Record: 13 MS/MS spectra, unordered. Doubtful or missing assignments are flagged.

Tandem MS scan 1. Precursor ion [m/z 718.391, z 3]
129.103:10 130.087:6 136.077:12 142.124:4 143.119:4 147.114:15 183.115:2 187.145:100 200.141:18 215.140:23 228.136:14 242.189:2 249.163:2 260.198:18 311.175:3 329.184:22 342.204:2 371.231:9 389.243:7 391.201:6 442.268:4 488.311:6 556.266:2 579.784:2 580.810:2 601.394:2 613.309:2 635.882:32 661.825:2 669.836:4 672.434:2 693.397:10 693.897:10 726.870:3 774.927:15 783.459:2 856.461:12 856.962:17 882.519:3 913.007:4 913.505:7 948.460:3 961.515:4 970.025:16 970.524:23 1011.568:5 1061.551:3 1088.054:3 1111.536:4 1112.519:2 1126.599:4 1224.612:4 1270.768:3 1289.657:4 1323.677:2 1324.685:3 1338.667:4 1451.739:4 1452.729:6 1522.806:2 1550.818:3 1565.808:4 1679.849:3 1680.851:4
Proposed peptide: TINLYYN[Deamidated]NRTVQAIVELK
Estimated confidence: 0.95
Modifications: deamidation on N7 | Calculated monoisotopic mass: 2152.1528 Da
Peak labels:
  147.114 y1 +K
  260.198 y2 +L
  389.243 y3 +E
  488.311 y4 +V
  601.394 y5 +I
  672.434 y6 +A
  1270.768 y11
  635.882 y11++
  693.397 y12++ +N[Deamidated]
  774.927 y13++ +Y
  856.461 y14++ +Y
  913.007 y15++ +L
  970.025 y16++ +N
  215.140 b2 +TI
  329.184 b3 +N
  442.268 b4 +L
  129.103 y1-H2O
  130.087 y1-NH3
  242.189 y2-H2O
  371.231 y3-H2O
  783.459 y7-NH3
  961.515 y16-NH3++
  311.175 b3-H2O
  187.145 a2
  200.141 int. IN-CO
  228.136 int. IN
  342.204 int. IVE
  391.201 int. NLY
  136.077 imm Y
  693.897 y12++ M+1
  856.962 y14++ M+1
  913.505 y15++ M+1
  970.524 y16++ M+1

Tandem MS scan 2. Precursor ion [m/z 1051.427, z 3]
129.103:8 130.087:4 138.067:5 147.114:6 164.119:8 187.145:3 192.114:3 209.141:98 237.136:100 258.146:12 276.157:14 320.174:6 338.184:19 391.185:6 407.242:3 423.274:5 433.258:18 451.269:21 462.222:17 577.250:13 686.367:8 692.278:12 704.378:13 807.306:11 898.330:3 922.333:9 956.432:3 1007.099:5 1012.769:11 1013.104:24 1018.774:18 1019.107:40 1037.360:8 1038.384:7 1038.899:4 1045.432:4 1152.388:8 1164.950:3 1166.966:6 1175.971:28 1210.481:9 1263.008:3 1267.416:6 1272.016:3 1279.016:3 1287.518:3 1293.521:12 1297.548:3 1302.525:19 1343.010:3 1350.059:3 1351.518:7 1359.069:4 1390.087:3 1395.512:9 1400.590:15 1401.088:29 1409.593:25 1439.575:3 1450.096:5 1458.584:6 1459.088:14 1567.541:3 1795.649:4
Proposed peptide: HVTLPSS[Phospho]PRSNTPMGDKDDDDDDDADEK
Estimated confidence: 0.80
Could also be: HVTLPSSPRSNT[Phospho]PMGDKDDDDDDDADEK - 0.10; HVTLPSSPRS[Phospho]NTPMGDKDDDDDDDADEK - 0.05
Too few site-determining ions to place the modification firmly.
Peak labels, assuming the first:
  147.114 y1 +K
  276.157 y2 +E
  391.185 y3 +D
  462.222 y4 +A
  577.250 y5 +D
  692.278 y6 +D
  807.306 y7 +D
  922.333 y8 +D
  1037.360 y9 +D
  1152.388 y10 +D
  1267.416 y11 +D
  1395.512 y12 +K
  1795.649 y16
  898.330 y16++
  1175.971 y21++
  1351.518 y24++ +PSS[Phospho]
  1458.584 y26++ +TL
  237.136 b2 +HV
  338.184 b3 +T
  451.269 b4 +L
  129.103 y1-H2O
  130.087 y1-NH3
  258.146 y2-H2O
  1166.966 y21-H2O++
  1210.481 y22-H3PO4++
  1302.525 y24-H3PO4++
  1343.010 y24-NH3++
  1359.069 y25-H3PO4++
  1409.593 y26-H3PO4++
  320.174 b3-H2O
  433.258 b4-H2O
  704.378 b7-H3PO4
  1390.087 b26-H3PO4++
  209.141 a2
  423.274 a4
  1018.774 precursor-H3PO4+++
  1045.432 precursor-H2O+++
  1019.107 precursor-H3PO4+++ M+1
  1459.088 y26++ M+1

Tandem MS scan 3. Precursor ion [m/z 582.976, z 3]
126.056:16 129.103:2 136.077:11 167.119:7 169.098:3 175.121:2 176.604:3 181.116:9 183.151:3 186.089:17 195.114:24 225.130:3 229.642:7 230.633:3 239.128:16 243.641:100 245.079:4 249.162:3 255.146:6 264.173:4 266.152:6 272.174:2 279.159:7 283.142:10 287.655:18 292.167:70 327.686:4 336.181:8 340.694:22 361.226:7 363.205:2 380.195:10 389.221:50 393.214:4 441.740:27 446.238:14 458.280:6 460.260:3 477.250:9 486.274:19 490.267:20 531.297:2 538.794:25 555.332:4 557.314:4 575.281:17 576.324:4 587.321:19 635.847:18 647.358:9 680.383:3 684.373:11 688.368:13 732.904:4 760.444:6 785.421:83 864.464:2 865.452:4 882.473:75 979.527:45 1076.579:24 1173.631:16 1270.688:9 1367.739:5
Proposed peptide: [Carbamyl]-AAPPPPPPPPPLESSPR
Estimated confidence: 0.85
Could also be: something else - 0.15
Modifications: carbamylation on the N-terminus | Calculated monoisotopic mass: 1745.9101 Da
Peak labels:
  175.121 y1 +R
  272.174 y2 +P
  446.238 y4 +SS
  575.281 y5 +E
  688.368 y6 +L
  785.421 y7 +P
  393.214 y7++
  882.473 y8 +P
  441.740 y8++
  979.527 y9 +P
  490.267 y9++
  1076.579 y10 +P
  538.794 y10++
  1173.631 y11 +P
  587.321 y11++
  1270.688 y12 +P
  635.847 y12++
  1367.739 y13 +P
  684.373 y13++
  732.904 y14++ +P
  186.089 b2 +[Carbamyl]-AA
  283.142 b3 +P
  380.195 b4 +P
  477.250 b5 +P
  864.464 y8-H2O
  255.146 a3
  167.119 int. PP-CO
  169.098 int. AP
  195.114 int. PP
  266.152 int. APP
  292.167 int. PPP
  363.205 int. APPP
  389.221 int. PPPP
  486.274 int. PPPPP

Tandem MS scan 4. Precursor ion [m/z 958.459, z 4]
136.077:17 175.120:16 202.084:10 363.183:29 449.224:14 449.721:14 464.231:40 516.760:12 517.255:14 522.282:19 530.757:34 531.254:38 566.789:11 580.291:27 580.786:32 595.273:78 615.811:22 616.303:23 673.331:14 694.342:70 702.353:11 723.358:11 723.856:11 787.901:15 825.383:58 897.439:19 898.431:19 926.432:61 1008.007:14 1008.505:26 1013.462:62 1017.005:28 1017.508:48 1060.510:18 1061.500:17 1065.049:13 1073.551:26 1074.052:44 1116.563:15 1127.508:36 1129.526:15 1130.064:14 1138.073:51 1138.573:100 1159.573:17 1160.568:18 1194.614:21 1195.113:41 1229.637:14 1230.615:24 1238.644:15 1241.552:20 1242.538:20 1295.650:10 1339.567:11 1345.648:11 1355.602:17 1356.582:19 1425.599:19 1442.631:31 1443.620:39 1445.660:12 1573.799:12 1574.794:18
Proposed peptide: HRLNSTGMYVAN[Deamidated]TKPGGFTIEISNNNSTMVMTGMR
Estimated confidence: 0.40
Could also be: HRLNSTGMYVANTKPGGFTIEISN[Deamidated]NNSTMVMTGMR - 0.35; HRLNSTGMYVANTKPGGFTIEISNN[Deamidated]NSTMVMTGMR - 0.10; something else - 0.15
Too few site-determining ions to place the modification firmly.
Peak labels, assuming the first:
  175.120 y1 +R
  363.183 y3 +GM
  464.231 y4 +T
  595.273 y5 +M
  694.342 y6 +V
  825.383 y7 +M
  926.432 y8 +T
  1013.462 y9 +S
  1127.508 y10 +N
  1241.552 y11 +N
  1355.602 y12 +N
  1442.631 y13 +S
  897.439 b8
  449.224 b8++
  1060.510 b9 +Y
  530.757 b9++
  1159.573 b10 +V
  580.291 b10++
  1230.615 b11 +A
  615.811 b11++
  1345.648 b12 +N[Deamidated]
  673.331 b12++
  723.856 b13++ +T
  1574.794 b14 +K
  787.901 b14++
  1017.508 b19++
  1074.052 b20++ +I
  1138.573 b21++ +E
  1195.113 b22++ +I
  1295.650 b24++ +SN
  1425.599 y13-NH3
  1008.505 b19-H2O++
  1065.049 b20-H2O++
  1130.064 b21-NH3++
  1229.637 b23-H2O++
  202.084 int. NS
  136.077 imm Y
  531.254 b9++ M+1
  1160.568 b10 M+1

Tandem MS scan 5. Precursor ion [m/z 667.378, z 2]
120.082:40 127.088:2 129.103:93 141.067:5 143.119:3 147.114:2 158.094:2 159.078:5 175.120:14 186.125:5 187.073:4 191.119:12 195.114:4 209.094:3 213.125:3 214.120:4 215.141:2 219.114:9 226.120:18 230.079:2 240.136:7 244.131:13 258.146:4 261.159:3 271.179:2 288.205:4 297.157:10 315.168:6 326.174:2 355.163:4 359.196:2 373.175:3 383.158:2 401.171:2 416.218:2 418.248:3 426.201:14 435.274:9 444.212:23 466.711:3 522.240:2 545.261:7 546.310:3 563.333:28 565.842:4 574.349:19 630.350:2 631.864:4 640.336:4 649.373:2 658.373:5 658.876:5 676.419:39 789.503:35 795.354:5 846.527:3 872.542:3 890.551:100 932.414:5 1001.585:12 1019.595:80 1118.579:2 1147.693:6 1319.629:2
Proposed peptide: ADKETLIQFLR
Estimated confidence: 0.99
Modifications: none | Calculated monoisotopic mass: 1332.7402 Da
Peak labels:
  175.120 y1 +R
  288.205 y2 +L
  435.274 y3 +F
  563.333 y4 +Q
  676.419 y5 +I
  789.503 y6 +L
  890.551 y7 +T
  1019.595 y8 +E
  1147.693 y9 +K
  574.349 y9++
  631.864 y10++ +D
  187.073 b2 +AD
  315.168 b3 +K
  444.212 b4 +E
  545.261 b5 +T
  158.094 y1-NH3
  271.179 y2-NH3
  418.248 y3-NH3
  546.310 y4-NH3
  872.542 y7-H2O
  1001.585 y8-H2O
  565.842 y9-NH3++
  297.157 b3-H2O
  426.201 b4-H2O
  640.336 b6-H2O
  159.078 a2
  416.218 a4
  658.373 precursor-H2O++
  215.141 int. TL
  240.136 int. KE-H2O
  244.131 int. DK
  258.146 int. KE
  355.163 int. DKE-H2O
  359.196 int. KET
  373.175 int. DKE
  120.082 imm F
  658.876 precursor-H2O++ M+1

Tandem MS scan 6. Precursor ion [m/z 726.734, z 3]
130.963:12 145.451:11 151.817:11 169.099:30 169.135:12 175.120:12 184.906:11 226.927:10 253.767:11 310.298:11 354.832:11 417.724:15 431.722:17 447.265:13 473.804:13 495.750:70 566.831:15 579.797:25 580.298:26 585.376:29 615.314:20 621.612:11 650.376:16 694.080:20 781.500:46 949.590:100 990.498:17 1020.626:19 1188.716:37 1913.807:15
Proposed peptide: SRRPS[Phospho]VVQPAAPAPVPTIVR
Estimated confidence: 0.45
Could also be: S[Phospho]RRPSVVQPAAPAPVPTIVR - 0.45; something else - 0.10
Too few site-determining ions to place the modification firmly.
Peak labels, assuming the first:
  175.120 y1 +R
  585.376 y5
  781.500 y7 +PV
  949.590 y9 +PA
  1020.626 y10 +A
  1188.716 y12 +PA
  431.722 b7++
  990.498 b8 +Q
  495.750 b8++
  579.797 b10++ +PA
  615.314 b11++ +A
  650.376 b13-H3PO4++
  694.080 precursor-H3PO4+++
  169.099 int. PA
  580.298 b10++ M+1

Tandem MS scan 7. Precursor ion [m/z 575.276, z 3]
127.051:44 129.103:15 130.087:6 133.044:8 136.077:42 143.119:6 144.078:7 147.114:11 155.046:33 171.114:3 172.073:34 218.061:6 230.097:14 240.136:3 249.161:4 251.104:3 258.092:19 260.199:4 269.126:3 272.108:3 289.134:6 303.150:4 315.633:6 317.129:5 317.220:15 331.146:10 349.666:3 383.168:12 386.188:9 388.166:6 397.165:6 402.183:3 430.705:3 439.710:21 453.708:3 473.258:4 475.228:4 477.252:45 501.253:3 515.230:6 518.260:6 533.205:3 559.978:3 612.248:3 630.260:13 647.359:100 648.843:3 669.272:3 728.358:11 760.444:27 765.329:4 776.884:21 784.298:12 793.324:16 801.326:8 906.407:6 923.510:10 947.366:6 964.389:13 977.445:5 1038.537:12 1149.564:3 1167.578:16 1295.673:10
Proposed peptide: GNPC[Carbamidomethyl]KEDYLAVC[Carbamidomethyl]GLK
Estimated confidence: 0.99
Modifications: carbamidomethylation on C4 and carbamidomethylation on C12 | Calculated monoisotopic mass: 1722.8069 Da
Peak labels:
  147.114 y1 +K
  260.199 y2 +L
  317.220 y3 +G
  477.252 y4 +C[Carbamidomethyl]
  647.359 y6 +AV
  760.444 y7 +L
  923.510 y8 +Y
  1038.537 y9 +D
  1167.578 y10 +E
  1295.673 y11 +K
  728.358 y12++ +C[Carbamidomethyl]
  776.884 y13++ +P
  518.260 y13+++
  172.073 b2 +GN
  269.126 b3 +P
  801.326 b7
  964.389 b8 +Y
  129.103 y1-H2O
  130.087 y1-NH3
  1149.564 y10-H2O
  155.046 b2-NH3
  669.272 b6-NH3
  784.298 b7-NH3
  947.366 b8-NH3
  144.078 a2
  143.119 int. AV-CO
  171.114 int. AV
  218.061 int. C[Carbamidomethyl]G
  230.097 int. PC[Carbamidomethyl]-CO
  258.092 int. PC[Carbamidomethyl]
  289.134 int. C[Carbamidomethyl]K
  317.129 int. VC[Carbamidomethyl]G
  331.146 int. AVC[Carbamidomethyl]
  386.188 int. PC[Carbamidomethyl]K
  388.166 int. AVC[Carbamidomethyl]G
  515.230 int. PC[Carbamidomethyl]KE
  533.205 int. C[Carbamidomethyl]KED
  630.260 int. PC[Carbamidomethyl]KED
  793.324 int. PC[Carbamidomethyl]KEDY
  133.044 imm C(cam)
  136.077 imm Y

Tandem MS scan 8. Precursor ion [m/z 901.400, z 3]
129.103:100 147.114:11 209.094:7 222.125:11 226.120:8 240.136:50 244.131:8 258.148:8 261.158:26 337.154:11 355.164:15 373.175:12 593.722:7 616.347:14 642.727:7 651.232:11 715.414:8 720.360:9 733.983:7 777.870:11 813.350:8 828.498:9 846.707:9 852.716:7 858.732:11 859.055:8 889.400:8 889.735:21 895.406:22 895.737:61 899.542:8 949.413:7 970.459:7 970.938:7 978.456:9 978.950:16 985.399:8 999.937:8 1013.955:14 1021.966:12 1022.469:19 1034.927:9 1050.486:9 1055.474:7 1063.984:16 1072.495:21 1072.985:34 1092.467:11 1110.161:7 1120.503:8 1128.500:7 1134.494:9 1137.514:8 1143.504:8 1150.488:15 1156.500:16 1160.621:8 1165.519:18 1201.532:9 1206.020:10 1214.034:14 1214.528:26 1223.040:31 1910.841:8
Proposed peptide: EKDGETSGSQEDQLC[Carbamidomethyl]TALVNQLNK plus a calcium ion in place of two protons (+37.947 Da), site not determined
Estimated confidence: 0.90
Peak labels:
  147.114 y1 +K
  261.158 y2 +N
  616.347 y5 +NQL
  715.414 y6 +V
  828.498 y7 +L
  899.542 y8 +A
  1160.621 y10 +C[Carbamidomethyl]T
  777.870 y13++ +D[Cation:Ca]QL
  978.456 y17++
  1021.966 y18++ +S
  1072.495 y19++ +T
  1165.519 y21++ +GE
  1223.040 y22++ +D
  258.148 b2 +EK
  373.175 b3 +D
  651.232 b12++
  129.103 y1-H2O
  244.131 y2-NH3
  1063.984 y19-NH3++
  1128.500 y20-NH3++
  1214.034 y22-H2O++
  1214.528 y22-NH3++
  240.136 b2-H2O
  355.164 b3-H2O
  642.727 b12-NH3++
  985.399 b18-H2O++
  1034.927 b19-H2O++
  895.406 precursor-H2O+++
  895.737 precursor-NH3+++
  978.950 y17++ M+1
  1022.469 y18++ M+1

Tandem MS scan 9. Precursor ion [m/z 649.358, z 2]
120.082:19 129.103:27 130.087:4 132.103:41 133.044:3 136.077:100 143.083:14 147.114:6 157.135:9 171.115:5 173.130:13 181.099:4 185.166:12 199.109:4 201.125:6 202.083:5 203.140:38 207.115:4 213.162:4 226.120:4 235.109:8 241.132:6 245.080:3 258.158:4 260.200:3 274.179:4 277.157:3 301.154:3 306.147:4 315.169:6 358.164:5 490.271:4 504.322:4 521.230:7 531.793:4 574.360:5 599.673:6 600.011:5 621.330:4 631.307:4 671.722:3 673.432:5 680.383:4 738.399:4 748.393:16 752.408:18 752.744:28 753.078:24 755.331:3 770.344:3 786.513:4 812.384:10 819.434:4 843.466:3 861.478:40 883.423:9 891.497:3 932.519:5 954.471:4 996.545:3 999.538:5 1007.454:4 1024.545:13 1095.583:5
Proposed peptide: LVKYDELYAAL
Estimated confidence: 0.99
Modifications: none | Calculated monoisotopic mass: 1296.6966 Da
Peak labels:
  132.103 y1 +L
  203.140 y2 +A
  274.179 y3 +A
  213.162 b2 +LV
  504.322 b4 +KY
  748.393 b6 +DE
  861.478 b7 +L
  1024.545 b8 +Y
  1095.583 b9 +A
  843.466 b7-H2O
  185.166 a2
  996.545 a8
  143.083 int. AA
  207.115 int. YA-CO
  235.109 int. YA
  245.080 int. DE
  277.157 int. LY
  306.147 int. YAA
  358.164 int. DEL
  521.230 int. YDEL
  136.077 imm Y

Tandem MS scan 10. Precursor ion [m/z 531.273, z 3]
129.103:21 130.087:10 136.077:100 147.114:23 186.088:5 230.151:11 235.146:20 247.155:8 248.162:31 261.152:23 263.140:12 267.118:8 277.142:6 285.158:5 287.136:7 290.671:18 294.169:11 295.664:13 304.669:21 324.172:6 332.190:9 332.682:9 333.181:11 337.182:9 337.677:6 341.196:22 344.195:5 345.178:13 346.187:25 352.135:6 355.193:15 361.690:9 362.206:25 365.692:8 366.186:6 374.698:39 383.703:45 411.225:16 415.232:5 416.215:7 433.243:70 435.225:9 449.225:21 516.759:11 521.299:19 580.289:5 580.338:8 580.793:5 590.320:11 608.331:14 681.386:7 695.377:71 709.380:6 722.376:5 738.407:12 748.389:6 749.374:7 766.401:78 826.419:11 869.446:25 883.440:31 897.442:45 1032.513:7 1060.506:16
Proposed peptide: HRLNSTGMYVANTK
Estimated confidence: 0.99
Modifications: none | Calculated monoisotopic mass: 1590.7937 Da
Peak labels:
  147.114 y1 +K
  248.162 y2 +T
  362.206 y3 +N
  433.243 y4 +A
  695.377 y6 +YV
  826.419 y7 +M
  883.440 y8 +G
  294.169 b2 +HR
  521.299 b4 +LN
  261.152 b4++
  608.331 b5 +S
  304.669 b5++
  709.380 b6 +T
  355.193 b6++
  766.401 b7 +G
  383.703 b7++
  897.442 b8 +M
  449.225 b8++
  1060.506 b9 +Y
  580.289 b10++ +V
  129.103 y1-H2O
  130.087 y1-NH3
  230.151 y2-H2O
  344.195 y3-H2O
  345.178 y3-NH3
  415.232 y4-H2O
  416.215 y4-NH3
  277.142 b2-NH3
  590.320 b5-H2O
  295.664 b5-H2O++
  346.187 b6-H2O++
  748.389 b7-H2O
  749.374 b7-NH3
  374.698 b7-H2O++
  580.338 a5
  681.386 a6
  738.407 a7
  869.446 a8
  1032.513 a9
  186.088 int. AN
  235.146 int. YV-CO
  263.140 int. YV
  285.158 int. VAN
  287.136 int. ANT
  352.135 int. GMY
  136.077 imm Y
  580.793 b10++ M+1

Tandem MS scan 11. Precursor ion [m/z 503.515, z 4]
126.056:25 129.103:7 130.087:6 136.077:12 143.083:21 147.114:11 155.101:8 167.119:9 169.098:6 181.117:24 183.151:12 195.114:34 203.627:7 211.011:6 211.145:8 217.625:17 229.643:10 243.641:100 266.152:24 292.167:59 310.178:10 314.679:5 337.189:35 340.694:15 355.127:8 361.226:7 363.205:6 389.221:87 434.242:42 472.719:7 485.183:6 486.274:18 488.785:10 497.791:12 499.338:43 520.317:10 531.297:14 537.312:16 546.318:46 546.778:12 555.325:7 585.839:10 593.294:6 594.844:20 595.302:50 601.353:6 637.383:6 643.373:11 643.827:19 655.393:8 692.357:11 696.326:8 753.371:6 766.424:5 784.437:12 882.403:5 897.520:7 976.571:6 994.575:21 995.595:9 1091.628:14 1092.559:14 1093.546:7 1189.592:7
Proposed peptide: AAPPPPPPPPPLESS[Phospho]PRVK
Estimated confidence: 0.75
Could also be: AAPPPPPPPPPLES[Phospho]SPRVK - 0.20
Too few site-determining ions to place the modification firmly.
Peak labels, assuming the first:
  147.114 y1 +K
  499.338 y4 +PRV
  167.119 y4+++
  753.371 y6 +SS[Phospho]
  882.403 y7 +E
  1092.559 y9 +PL
  546.778 y9++
  1189.592 y10 +P
  595.302 y10++
  643.827 y11++ +P
  692.357 y12++ +P
  143.083 b2 +AA
  337.189 b4 +PP
  434.242 b5 +P
  531.297 b6 +P
  129.103 y1-H2O
  130.087 y1-NH3
  655.393 y6-H3PO4
  784.437 y7-H3PO4
  897.520 y8-H3PO4
  994.575 y9-H3PO4
  497.791 y9-H3PO4++
  1091.628 y10-H3PO4
  546.318 y10-H3PO4++
  594.844 y11-H3PO4++
  643.373 y12-H3PO4++
  169.098 int. AP
  183.151 int. PL-CO
  195.114 int. PP
  211.145 int. PL
  266.152 int. APP
  292.167 int. PPP
  363.205 int. APPP
  389.221 int. PPPP
  486.274 int. PPPPP

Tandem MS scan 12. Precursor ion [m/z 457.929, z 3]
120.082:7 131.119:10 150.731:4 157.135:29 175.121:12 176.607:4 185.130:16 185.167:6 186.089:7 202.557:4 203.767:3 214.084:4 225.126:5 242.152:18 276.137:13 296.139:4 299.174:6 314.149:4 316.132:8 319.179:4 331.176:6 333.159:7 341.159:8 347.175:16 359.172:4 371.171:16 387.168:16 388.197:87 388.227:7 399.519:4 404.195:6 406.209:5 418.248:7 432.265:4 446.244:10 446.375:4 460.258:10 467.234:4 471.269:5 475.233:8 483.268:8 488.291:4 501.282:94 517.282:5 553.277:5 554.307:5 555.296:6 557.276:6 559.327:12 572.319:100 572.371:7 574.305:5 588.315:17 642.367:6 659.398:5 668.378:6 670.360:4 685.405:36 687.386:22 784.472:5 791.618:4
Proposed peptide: LQGFAAVLAIGS[Dehydrated]SR
Estimated confidence: 0.45
Could also be: LQGFAAVLAIGSS[Dehydrated]R - 0.45
Too few site-determining ions to place the modification firmly.
Peak labels, assuming the first:
  175.121 y1 +R
  331.176 y3 +S[Dehydrated]S
  388.197 y4 +G
  501.282 y5 +I
  572.319 y6 +A
  685.405 y7 +L
  784.472 y8 +V
  242.152 b2 +LQ
  299.174 b3 +G
  446.244 b4 +F
  517.282 b5 +A
  588.315 b6 +A
  687.386 b7 +V
  314.149 y3-NH3
  371.171 y4-NH3
  186.089 y4-NH3++
  483.268 y5-H2O
  554.307 y6-H2O
  555.296 y6-NH3
  668.378 y7-NH3
  225.126 b2-NH3
  670.360 b7-NH3
  418.248 a4
  157.135 int. LA-CO
  185.130 int. LA
  214.084 int. GS[Dehydrated]S
  276.137 int. GFA
  333.159 int. QGF
  347.175 int. GFAA
  404.195 int. QGFA
  120.082 imm F

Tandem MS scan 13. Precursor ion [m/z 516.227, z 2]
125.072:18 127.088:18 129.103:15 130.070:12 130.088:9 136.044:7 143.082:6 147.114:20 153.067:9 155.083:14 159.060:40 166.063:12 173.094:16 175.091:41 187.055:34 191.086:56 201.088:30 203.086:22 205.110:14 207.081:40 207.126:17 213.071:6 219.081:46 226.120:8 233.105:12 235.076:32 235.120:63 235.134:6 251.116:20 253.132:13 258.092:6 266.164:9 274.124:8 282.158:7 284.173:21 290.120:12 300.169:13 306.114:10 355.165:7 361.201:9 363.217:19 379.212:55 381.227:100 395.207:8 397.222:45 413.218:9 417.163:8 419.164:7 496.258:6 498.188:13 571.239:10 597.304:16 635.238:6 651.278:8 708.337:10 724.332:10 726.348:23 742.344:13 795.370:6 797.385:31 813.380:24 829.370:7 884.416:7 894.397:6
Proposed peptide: M[Oxidation]AAETDPH[Oxidation]K
Estimated confidence: 0.25
Could also be: M[Oxidation]AAETDP[Oxidation]HK - 0.10; something else - 0.65
Too few site-determining ions to place the modification firmly.
Peak labels, assuming the first:
  147.114 y1 +K
  300.169 y2 +H[Oxidation]
  397.222 y3 +P
  742.344 y6 +ETD
  813.380 y7 +A
  884.416 y8 +A
  219.081 b2 +M[Oxidation]A
  290.120 b3 +A
  419.164 b4 +E
  635.238 b6 +TD
  129.103 y1-H2O
  130.088 y1-NH3
  282.158 y2-H2O
  379.212 y3-H2O
  724.332 y6-H2O
  795.370 y7-H2O
  155.083 b2-CH4SO
  226.120 b3-CH4SO
  355.165 b4-CH4SO
  571.239 b6-CH4SO
  191.086 a2
  417.163 int. AETD

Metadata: The peptides come from proteins digested with trypsin. Instrument: Orbitrap Exploris 480 (fragmentation by HCD).